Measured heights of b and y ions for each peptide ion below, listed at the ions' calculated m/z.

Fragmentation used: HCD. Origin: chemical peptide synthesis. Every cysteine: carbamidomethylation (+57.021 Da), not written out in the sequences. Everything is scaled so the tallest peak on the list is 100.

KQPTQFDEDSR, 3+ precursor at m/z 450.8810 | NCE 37
	175.119   12 (y1+)
	228.134   1 (b4++)
	257.161   12 (b2+)
	262.151   100 (y2+)
	354.214   3 (b3+)
	377.178   18 (y3+)
	455.261   5 (b4+)
	506.221   26 (y4+)
	583.320   6 (b5+)
	621.247   32 (y5+)
	768.316   19 (y6+)
	896.374   1 (y7+)
	997.422   2 (y8+)

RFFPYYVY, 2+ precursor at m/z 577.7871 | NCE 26
	182.081   54 (y1+)
	274.653   7 (b4++)
	281.150   27 (y2+)
	356.184   5 (b5++)
	437.716   9 (b6++)
	444.213   1 (y3+)
	451.245   8 (b3+)
	487.250   1 (b7++)
	704.329   1 (y5+)
	711.361   56 (b5+)
	874.425   100 (b6+)
	973.493   41 (b7+)

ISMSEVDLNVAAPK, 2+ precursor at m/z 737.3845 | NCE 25
	201.123   24 (b2+)
	244.166   62 (y2+)
	315.203   38 (y3+)
	332.164   3 (b3+)
	386.240   17 (y4+)
	419.196   12 (b4+)
	485.308   4 (y5+)
	548.238   14 (b5+)
	599.351   25 (y6+)
	637.326   28 (y12++)
	647.307   10 (b6+)
	680.842   7 (y13++)
	712.435   23 (y7+)
	762.334   4 (b7+)
	827.462   100 (y8+)
	926.531   89 (y9+)
	1055.573   45 (y10+)
	1088.529   8 (b10+)
	1142.605   94 (y11+)
	1159.566   10 (b11+)
	1230.604   9 (b12+)
	1273.646   29 (y12+)
	1360.678   20 (y13+)

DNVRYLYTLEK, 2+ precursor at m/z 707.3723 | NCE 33
	147.113   100 (y1+)
	230.077   19 (b2+)
	276.155   72 (y2+)
	389.239   34 (y3+)
	462.732   6 (b7++)
	485.247   16 (b4+)
	490.287   19 (y4+)
	513.256   22 (b8++)
	592.837   3 (y9++)
	648.310   9 (b5+)
	649.859   34 (y10++)
	653.350   12 (y5+)
	761.394   50 (b6+)
	924.457   59 (b7+)
	929.498   3 (y7+)
	1025.505   100 (b8+)
	1138.589   75 (b9+)
	1267.632   75 (b10+)

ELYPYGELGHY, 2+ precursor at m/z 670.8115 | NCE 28
	182.081   1 (y1+)
	243.134   46 (b2+)
	319.140   6 (y2+)
	376.162   8 (y3+)
	406.197   6 (b3+)
	468.217   69 (y8++)
	489.246   8 (y4+)
	549.748   32 (y9++)
	618.288   3 (y5+)
	675.310   23 (y6+)
	838.373   17 (y7+)
	935.426   100 (y8+)
	1098.489   15 (y9+)

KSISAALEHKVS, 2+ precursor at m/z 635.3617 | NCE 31
	106.050   2 (y1+)
	205.118   4 (y2+)
	216.134   14 (b2+)
	329.218   7 (b3+)
	333.213   13 (y3+)
	416.250   2 (b4+)
	469.259   10 (b9++)
	470.272   14 (y4+)
	487.287   5 (b5+)
	527.798   4 (y10++)
	533.306   100 (b10++)
	558.325   4 (b6+)
	571.314   7 (y11++)
	582.840   88 (b11++)
	599.315   5 (y5+)
	671.409   4 (b7+)
	712.399   4 (y6+)
	783.436   7 (y7+)
	800.451   10 (b8+)
	854.473   5 (y8+)
	937.510   22 (b9+)
	941.505   14 (y9+)
	1054.589   8 (y10+)
	1065.605   3 (b10+)
	1141.621   11 (y11+)

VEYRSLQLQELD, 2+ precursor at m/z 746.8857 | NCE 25
	134.045   10 (y1+)
	229.118   12 (b2+)
	247.129   31 (y2+)
	376.171   12 (y3+)
	438.732   6 (b7++)
	495.274   11 (b8++)
	504.230   11 (y4+)
	548.283   7 (b4+)
	551.299   1 (y9++)
	559.304   42 (b9++)
	617.314   9 (y5+)
	623.825   100 (b10++)
	632.830   1 (y10++)
	635.315   2 (b5+)
	680.367   11 (b11++)
	745.373   3 (y6+)
	748.399   16 (b6+)
	876.457   41 (b7+)
	989.541   40 (b8+)
	1101.590   2 (y9+)
	1117.600   35 (b9+)
	1246.643   41 (b10+)
	1264.653   5 (y10+)